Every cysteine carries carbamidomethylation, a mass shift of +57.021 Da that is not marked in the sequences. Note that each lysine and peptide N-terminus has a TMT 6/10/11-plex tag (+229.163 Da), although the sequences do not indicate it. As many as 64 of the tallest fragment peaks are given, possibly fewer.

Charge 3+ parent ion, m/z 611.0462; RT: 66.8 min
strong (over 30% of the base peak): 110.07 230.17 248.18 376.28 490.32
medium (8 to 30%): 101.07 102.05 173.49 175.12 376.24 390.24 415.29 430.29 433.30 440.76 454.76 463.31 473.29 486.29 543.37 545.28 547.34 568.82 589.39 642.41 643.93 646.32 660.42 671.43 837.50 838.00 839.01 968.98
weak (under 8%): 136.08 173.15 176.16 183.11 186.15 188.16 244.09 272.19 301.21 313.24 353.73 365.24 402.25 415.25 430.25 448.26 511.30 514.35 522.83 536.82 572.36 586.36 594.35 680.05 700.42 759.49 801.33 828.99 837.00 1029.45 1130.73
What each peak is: y1 (376.28), y2 (433.30), y3 (547.34), y4 (660.42), y5 (759.49), y8^2 (643.93), b1 (301.21), b2 (430.25), b3 (545.28), b6^2 (536.82), b7^2 (586.36), y2-18 (415.29), y4-18 (642.41), a2 (402.25), immonium E (102.05), cleaved tag (230.17)
Peptide: AEN[Deamidated]GKLVINGK (prob. 99%)
Molecular formula: C73[13C]12H146N17[15N]3O23 | Matched intensity: 33% | Neutral mass: 1830.117 Da | Order taken from the database: G4-L6

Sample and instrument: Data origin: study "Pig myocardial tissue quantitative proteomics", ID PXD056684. The biological material was derived from Sus scrofa domesticus. Experimental condition: strain: Large White; material: myocardial tissue. enzyme=trypsin. Spectra were acquired by HCD fragmentation; the instrument was Orbitrap Fusion.